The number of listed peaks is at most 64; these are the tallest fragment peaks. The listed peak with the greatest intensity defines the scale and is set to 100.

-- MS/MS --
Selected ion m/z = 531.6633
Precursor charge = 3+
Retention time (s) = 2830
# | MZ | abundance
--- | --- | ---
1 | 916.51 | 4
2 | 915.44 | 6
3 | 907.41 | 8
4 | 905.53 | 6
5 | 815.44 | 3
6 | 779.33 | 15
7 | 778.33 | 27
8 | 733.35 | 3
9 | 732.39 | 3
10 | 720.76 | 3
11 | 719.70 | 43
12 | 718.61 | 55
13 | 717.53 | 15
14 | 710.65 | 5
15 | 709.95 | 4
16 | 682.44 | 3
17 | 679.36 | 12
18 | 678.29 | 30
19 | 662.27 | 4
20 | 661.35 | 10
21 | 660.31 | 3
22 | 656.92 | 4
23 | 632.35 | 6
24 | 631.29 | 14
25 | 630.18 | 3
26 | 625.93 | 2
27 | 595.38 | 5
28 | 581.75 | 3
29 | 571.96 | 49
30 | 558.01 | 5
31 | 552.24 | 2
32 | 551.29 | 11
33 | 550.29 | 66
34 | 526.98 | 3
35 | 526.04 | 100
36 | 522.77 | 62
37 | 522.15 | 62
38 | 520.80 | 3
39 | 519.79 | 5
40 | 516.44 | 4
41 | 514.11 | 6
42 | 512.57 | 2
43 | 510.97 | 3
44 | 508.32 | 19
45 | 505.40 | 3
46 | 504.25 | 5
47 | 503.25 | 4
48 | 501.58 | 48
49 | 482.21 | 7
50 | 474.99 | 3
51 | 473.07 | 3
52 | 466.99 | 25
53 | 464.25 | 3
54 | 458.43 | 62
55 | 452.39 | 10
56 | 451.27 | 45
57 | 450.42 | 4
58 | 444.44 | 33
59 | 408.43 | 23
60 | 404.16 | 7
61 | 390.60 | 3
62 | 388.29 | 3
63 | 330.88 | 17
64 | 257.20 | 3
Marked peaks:
550.29,y(2)
458.43,b(5)^2+
522.77,b(6)^2+
571.96,b(7)^2+
451.27,y(1)
678.29,y(3)
778.33,b(4)
408.43,y(4)^2+
779.33,b(4) isotope
631.29,b(3)
679.36,y(3) isotope
551.29,y(2) isotope
661.35,y(3)-NH3
452.39,y(1) isotope
404.16,b(1)
632.35,b(3) isotope
915.44,b(5)
595.38,y(7)^2+
503.25,b(2)
662.27,y(3)-NH3 isotope
916.51,b(5) isotope
815.44,y(4)
Top hit: [TMTpro]-VVQFHQVK[TMTpro] - 0.99
Modified residues: a TMTpro tag on the N-terminus and a TMTpro tag on K8
Elemental formula: C62[13C]14H123N15[15N]4O17
Mass error: -0.9 ppm
Explained intensity: 47%
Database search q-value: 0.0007
Protein: Coiled-coil domain-containing protein 141 (CCDC141, Q6ZP82)
Organism: Homo sapiens
Precursor neutral mass: 1591.968 Da
Order not shown by the fragments: none

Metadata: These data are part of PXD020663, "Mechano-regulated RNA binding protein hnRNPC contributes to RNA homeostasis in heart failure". organism=Homo sapiens. Protein digestion was performed with trypsin. Instrument and fragmentation method: Orbitrap Fusion Lumos, CID. Expect fragment mass errors of up to 0.5 m/z.